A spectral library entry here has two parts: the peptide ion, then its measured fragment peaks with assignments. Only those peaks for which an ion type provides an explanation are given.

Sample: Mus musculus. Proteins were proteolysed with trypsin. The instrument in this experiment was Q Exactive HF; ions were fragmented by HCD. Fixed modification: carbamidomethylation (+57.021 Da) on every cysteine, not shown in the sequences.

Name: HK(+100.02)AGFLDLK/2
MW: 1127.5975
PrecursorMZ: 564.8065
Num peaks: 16
110.072 100 imm H
120.081 12 imm F
129.102 41 y1-H2O
130.086 28 y1-NH3
147.113 29 y1
342.200 4 int. LDL
357.175 4 int. K(+100.02)AG
375.223 28 y3
488.307 7 y4
494.234 10 b4
613.312 5 a5
641.299 18 b5
726.397 7 a6
754.388 19 b6
982.490 3 b8
991.541 6 y8
Probability: 85%
Runners-up: HK(+100.02)GAFLDLK (prob. 15%)

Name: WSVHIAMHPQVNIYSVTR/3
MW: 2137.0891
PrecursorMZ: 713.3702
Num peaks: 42
110.072 100 imm H
136.076 14 imm Y
159.092 54 imm W
175.119 27 y1
198.123 11 int. PQ-CO
223.154 13 int. HI-CO
226.118 51 int. PQ
237.135 15 int. VH
246.124 6 a2
251.150 14 int. HI
256.108 21 b2-H2O
274.118 17 b2
322.187 6 int. HIA
324.169 11 int. SVH
325.188 12 int. PQV
340.143 15 int. AMH
355.174 9 b3-H2O
439.230 7 int. PQVN
453.228 12 int. HIAM
462.267 14 y4
482.250 7 a4
510.246 13 b4
580.306 12 y10-NH3^2
588.821 28 y10^2
594.291 6 b10^2
623.334 9 b5
625.330 28 y5
648.344 6 y11-H2O^2
657.347 6 y11^2
694.371 8 b6
738.417 10 y6
757.385 7 b13^2
758.389 16 y13^2
814.932 13 y14^2
825.410 8 b7
852.457 34 y7
883.465 13 y15^2
934.465 7 a8
951.525 31 y8
962.471 8 b8
1079.581 10 y9
1176.638 40 y10
Probability: 99%

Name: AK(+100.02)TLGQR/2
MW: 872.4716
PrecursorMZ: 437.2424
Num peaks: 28
112.087 2 imm R-NH3
158.092 3 y1-NH3
175.119 19 y1
186.088 4 int. GQ
187.144 3 int. TL-CO
197.129 3 int. TL-H2O
215.139 6 int. TL
282.144 6 b2-H2O
283.127 5 b2-NH3
286.149 2 y2-NH3
300.155 21 b2
302.171 2 int. K(+100.02)T-CO
303.179 3 y2
312.157 2 int. K(+100.02)T-H2O
330.166 2 int. K(+100.02)T
343.171 6 y3-NH3
360.198 27 y3
383.193 6 b3-H2O
392.717 4 y6-H2O^2
401.201 7 b3
401.724 4 y6^2
428.238 3 precursor-H2O^2
456.255 3 y4-NH3
473.283 27 y4
556.323 5 y5-H2O
557.304 5 y5-NH3
574.331 100 y5
802.443 3 y6
Probability: 99%